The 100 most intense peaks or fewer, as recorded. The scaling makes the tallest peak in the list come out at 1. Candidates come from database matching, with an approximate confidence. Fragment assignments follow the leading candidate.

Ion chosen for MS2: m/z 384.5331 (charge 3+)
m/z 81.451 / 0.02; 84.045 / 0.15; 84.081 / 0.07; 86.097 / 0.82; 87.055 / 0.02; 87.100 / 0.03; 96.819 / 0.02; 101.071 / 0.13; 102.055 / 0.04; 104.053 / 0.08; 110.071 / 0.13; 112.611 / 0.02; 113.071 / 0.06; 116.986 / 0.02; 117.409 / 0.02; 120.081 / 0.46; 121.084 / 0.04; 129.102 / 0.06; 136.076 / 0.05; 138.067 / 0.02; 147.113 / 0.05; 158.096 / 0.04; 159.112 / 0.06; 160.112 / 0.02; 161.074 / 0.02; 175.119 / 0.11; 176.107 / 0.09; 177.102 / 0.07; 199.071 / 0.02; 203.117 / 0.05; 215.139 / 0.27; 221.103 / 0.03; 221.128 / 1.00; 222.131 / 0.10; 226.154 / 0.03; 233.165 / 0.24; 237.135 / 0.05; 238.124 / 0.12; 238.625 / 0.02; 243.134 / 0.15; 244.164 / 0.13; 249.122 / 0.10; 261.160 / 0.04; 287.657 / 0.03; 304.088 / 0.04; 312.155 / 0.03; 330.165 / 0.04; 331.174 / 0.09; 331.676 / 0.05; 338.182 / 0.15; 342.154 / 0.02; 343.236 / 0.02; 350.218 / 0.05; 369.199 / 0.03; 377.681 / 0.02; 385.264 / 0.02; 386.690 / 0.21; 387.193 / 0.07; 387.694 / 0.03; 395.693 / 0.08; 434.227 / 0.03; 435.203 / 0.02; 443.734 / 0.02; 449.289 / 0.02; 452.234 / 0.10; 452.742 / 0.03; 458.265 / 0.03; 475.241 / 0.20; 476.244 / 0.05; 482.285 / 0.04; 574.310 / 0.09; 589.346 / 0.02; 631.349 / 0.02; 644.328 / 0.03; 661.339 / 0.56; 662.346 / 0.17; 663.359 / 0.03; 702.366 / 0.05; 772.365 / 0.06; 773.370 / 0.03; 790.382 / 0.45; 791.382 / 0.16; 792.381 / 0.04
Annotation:
84.05  E-H2O immonium
86.10  L/I immonium
87.10  L/I immonium M+1
102.06  E immonium
110.07  H immonium
120.08  F immonium
121.08  F immonium M+1
136.08  Y immonium
175.12  y1
215.14  internal-IE-CO
221.13  a2
222.13  a2 M+1
233.17  internal-FI-CO
237.14  internal-VH
238.12  y3²⁺
238.63  y3²⁺ M+1
243.13  internal-IE
249.12  b2
261.16  internal-FI
287.66  y4²⁺
312.16  internal-IES-H2O
330.17  internal-IES
331.17  y5²⁺
331.68  y5²⁺ M+1
338.18  y2
386.69  y6-H2O²⁺
387.19  y6-H2O²⁺ M+1
387.69  y6-H2O²⁺ M+2
395.69  y6²⁺
452.23  y7²⁺
475.24  y3
476.24  y3 M+1
574.31  y4
661.34  y5
662.35  y5 M+1
772.37  y6-H2O
773.37  y6-H2O M+1
790.38  y6
791.38  y6 M+1
792.38  y6 M+2
Possible identities:
- TFIESVHYR - 99%
Modified residues: none
Explained intensity: 80%
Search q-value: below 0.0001
Residues the ladder does not order: T1-F2

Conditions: Taxonomy: Maribacter sp. MAR_2009_72. Peptides were produced with trypsin as the protease. Which instrument and fragmentation? Q Exactive HF and HCD.